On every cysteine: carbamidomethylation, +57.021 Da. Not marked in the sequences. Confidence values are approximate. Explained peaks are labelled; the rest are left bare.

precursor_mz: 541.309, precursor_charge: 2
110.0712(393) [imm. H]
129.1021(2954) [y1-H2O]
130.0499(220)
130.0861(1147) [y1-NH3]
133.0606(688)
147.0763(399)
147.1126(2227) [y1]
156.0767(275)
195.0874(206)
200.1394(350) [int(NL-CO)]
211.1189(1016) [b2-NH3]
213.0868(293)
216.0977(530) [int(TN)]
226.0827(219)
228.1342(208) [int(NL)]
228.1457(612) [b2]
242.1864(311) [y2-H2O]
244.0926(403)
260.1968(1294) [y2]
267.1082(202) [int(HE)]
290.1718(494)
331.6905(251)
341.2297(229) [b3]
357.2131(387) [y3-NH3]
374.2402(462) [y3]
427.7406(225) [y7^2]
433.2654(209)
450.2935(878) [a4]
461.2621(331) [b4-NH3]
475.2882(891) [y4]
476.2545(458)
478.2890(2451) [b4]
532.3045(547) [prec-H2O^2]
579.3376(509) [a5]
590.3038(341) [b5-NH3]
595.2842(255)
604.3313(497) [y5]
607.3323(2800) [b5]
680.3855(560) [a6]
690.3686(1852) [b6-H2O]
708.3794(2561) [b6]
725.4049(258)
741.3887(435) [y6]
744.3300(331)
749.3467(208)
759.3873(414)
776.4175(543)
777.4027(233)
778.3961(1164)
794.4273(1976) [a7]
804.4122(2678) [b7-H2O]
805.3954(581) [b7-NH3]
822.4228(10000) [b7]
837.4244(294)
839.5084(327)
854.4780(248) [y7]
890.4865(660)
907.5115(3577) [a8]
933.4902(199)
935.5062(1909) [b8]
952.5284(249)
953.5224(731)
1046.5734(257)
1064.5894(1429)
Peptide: ARIHETNLK, probability 0.99
PTMs: none
Monoisotopic mass: 1080.6040 Da
Share of listed intensity explained: 80%
Backbone bonds with an ion: 7 of 8
From protein: Probable aconitate hydratase, mitochondrial (aco-2, P34455)
Protein's organism: Caenorhabditis elegans

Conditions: The origin of the sample is Caenorhabditis elegans. The sample: strain: syp-4::ha(ie29); gfp::cosa-1(meIs8); genotype: HA-tagged SYP-4, GFP-tagged COSA-1; material: meiotic nuclei from germline; time: young adult (48 hours after L1); medium: peptone-enriched nematode growth medium with E. coli OP50; treatment: bait: anti-HA antibody (SYP-4::HA); extract: anti-HA immunoprecipitation, in-gel digestion. Proteins were cut into peptides with chymotrypsin.